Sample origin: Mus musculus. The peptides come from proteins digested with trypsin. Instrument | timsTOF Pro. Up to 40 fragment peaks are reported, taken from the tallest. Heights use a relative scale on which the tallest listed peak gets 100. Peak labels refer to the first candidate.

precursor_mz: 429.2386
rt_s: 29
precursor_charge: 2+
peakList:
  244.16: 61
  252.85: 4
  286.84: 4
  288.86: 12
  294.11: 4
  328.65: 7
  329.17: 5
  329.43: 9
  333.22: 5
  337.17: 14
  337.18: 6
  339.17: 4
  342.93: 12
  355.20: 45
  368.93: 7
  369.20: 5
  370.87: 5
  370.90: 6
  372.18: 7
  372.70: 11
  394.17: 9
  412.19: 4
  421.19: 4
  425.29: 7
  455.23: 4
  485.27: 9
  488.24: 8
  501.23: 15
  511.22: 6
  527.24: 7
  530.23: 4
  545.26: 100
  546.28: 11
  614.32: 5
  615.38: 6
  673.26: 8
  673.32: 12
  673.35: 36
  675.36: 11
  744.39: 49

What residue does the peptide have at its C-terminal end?
Lysine, i.e. K.

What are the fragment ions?
m/z 545.26: y5
m/z 244.16: y2
m/z 744.39: y7
m/z 355.20: y3-18
m/z 673.35: y6
m/z 372.70: y7^2
m/z 485.27: b5
m/z 488.24: y4
m/z 527.24: y5-18
m/z 337.18: y6^2
m/z 614.32: b6

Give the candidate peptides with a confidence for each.
LAKGDEPK
Est. probability: 0.99

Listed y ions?
y2, y4, y5, y6 and y7.

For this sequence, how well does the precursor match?
With a calculated m/z of 429.2400, the error comes to -3.2 ppm.

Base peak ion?
Assignment for m/z 545.26: y5, i.e. the last 5 residues (GDEPK), charge 1+.